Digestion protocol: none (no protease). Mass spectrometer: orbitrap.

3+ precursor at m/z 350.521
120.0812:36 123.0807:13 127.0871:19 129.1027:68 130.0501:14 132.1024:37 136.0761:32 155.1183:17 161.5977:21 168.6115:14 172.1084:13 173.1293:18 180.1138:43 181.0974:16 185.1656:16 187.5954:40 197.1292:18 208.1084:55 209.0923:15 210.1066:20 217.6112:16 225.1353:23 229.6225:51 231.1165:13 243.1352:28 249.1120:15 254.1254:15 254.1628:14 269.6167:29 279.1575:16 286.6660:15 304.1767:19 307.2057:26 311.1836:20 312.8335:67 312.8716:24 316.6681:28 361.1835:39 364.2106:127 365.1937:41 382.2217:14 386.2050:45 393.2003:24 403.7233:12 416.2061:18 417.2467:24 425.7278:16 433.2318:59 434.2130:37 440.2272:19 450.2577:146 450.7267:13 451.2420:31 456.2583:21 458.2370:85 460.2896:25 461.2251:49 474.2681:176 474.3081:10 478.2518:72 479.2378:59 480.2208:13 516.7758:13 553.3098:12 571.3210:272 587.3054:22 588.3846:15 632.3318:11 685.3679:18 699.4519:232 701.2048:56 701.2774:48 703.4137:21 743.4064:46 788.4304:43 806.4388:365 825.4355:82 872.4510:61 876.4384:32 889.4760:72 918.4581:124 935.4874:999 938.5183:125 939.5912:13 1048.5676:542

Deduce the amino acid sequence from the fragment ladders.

The precursor at m/z 350.521, charge 3+, has a neutral mass of 1048.541 Da.

In the y series, reading runs from the C-terminus and begins at water plus a proton (19.018):
y1 132.1024: +113.0846 = L/I
y3 417.2467: +285.1443 = a gap that may be E + R, or V + W (this step gives no order)
y4 474.2681: +57.0214 = G
y5 571.3210: +97.0529 = P
y6 685.3679: +114.0469 = N
y8 938.5183: +253.1504 = a gap that may be P + R (this step gives no order)
Gap between the last y ion and the whole peptide (MH+): 111.03 = a gap (residues unknown)

b ladder from the N-terminus, baseline proton = 1.007:
b2 209.0923: +208.0850 = a gap that may be A + H (this step gives no order)
b3 365.1937: +156.1014 = R
b4 479.2378: +114.0441 = N
b? 918.4581: +439.2203 = a gap (residues unknown)
The last b ion falls 113.08 short of MH+ minus water, which corresponds to L/I

Joining the ladders at b 209.0923 and y 938.5183: 97.05 = P

That gives <111.03>PRNPG<285.1443>L; these steps do not settle the rest. Read L as L or I.

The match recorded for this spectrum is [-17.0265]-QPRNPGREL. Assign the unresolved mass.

Gap 111.03 -> [-17.0265]-Q (111.032)
Gap 285.1443 -> RE (285.144)
Calculated mass 1048.541 Da; observed 1048.541 Da.

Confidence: 99%
Annotated peaks: y1 at 132.1024, a2 at 181.0974, b2 at 209.0923, b4-H2O^2 at 231.1165, y2-H2O at 243.1352, internal PGR at 311.1836, b3 at 365.1937, b7-H2O^2 at 386.2050, y3 at 417.2467, internal PGRE at 440.2272, b8-H2O^2 at 450.7267, a4 at 451.2420, y4-H2O at 456.2583, b4-H2O at 461.2251, y4 at 474.2681, b4 at 479.2378, y5-H2O at 553.3098, y5 at 571.3210, y6 at 685.3679, b8 at 918.4581, y8 at 938.5183